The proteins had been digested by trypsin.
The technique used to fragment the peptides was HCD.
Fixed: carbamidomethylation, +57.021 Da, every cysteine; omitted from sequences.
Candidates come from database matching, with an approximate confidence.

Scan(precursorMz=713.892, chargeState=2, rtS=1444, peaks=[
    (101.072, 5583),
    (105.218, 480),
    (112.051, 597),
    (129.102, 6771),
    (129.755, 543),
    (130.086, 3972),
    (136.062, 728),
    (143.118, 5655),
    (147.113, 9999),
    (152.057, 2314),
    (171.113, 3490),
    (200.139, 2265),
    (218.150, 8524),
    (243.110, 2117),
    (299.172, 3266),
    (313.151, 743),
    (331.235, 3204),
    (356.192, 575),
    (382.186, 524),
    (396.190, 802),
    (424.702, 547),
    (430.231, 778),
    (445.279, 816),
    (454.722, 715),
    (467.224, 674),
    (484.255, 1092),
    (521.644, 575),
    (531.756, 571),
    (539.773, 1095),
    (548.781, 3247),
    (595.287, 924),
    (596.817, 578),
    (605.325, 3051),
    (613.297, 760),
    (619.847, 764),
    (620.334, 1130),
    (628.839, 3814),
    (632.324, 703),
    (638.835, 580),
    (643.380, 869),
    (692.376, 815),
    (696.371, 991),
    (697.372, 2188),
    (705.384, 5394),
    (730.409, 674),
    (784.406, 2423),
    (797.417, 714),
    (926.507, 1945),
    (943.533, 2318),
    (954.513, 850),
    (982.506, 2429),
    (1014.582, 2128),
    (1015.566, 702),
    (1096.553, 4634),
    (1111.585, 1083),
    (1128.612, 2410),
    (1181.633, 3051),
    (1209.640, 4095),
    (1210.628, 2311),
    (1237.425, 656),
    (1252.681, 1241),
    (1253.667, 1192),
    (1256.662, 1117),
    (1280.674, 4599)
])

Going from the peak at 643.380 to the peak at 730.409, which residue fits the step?
The peaks are 87.029 apart, matching serine (S) with residue mass 87.032.

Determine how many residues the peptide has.
Residues: 14.

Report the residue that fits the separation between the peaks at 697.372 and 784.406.
The gap is 87.034, which matches serine (S), residue mass 87.032.

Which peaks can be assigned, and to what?
147.113 → y1 +K
218.150 → y2 +A
331.235 → y3 +L
445.279 → y4 +N
643.380 → y6 +PT
730.409 → y7 +S
943.533 → y9 +GR
1014.582 → y10 +A
1128.612 → y11 +N
1256.662 → y12 +Q
628.839 → y12 2+
171.113 → b2 +GL
299.172 → b3 +Q
484.255 → b5 +NA
697.372 → b7 +GR
784.406 → b8 +S
982.506 → b10 +PT
1096.553 → b11 +N
548.781 → b11 2+
1209.640 → b12 +L
605.325 → b12 2+
1280.674 → b13 +A
129.102 → y1-H2O
130.086 → y1-NH3
200.139 → y2-H2O
926.507 → y9-NH3
1111.585 → y11-NH3
620.334 → y12-NH3 2+
396.190 → b4-NH3
467.224 → b5-NH3
539.773 → b11-H2O 2+
596.817 → b12-NH3 2+
632.324 → b13-NH3 2+
143.118 → a2
954.513 → a10
1181.633 → a12
1252.681 → a13
705.384 → parent-NH3 2+
243.110 → int QN
313.151 → int PTN
356.192 → int LQN
101.072 → Q immonium

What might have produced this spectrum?
GLQNAGRSPTNLAK
Probability correct: 0.99

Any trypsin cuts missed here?
Yes, 1: after R7.

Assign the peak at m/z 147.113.
The peak at m/z 147.113 belongs to y1, i.e. the last residue (K), charge 1+.